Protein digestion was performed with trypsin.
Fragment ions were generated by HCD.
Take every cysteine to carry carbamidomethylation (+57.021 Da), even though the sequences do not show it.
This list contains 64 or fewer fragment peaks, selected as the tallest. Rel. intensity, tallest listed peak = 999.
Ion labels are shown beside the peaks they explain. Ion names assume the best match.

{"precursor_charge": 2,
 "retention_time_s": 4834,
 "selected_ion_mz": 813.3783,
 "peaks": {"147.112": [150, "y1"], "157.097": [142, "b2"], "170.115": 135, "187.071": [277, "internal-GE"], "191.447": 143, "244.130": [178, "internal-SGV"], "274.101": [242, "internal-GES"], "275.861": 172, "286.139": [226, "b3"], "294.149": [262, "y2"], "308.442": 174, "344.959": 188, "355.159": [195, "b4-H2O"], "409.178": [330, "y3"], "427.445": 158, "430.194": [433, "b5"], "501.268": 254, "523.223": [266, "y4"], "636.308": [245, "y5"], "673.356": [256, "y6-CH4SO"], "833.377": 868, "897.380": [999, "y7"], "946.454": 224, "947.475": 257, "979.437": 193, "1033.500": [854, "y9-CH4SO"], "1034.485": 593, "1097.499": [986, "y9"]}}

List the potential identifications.
VGESGVSICTLNDM(ox)K, firm, 99%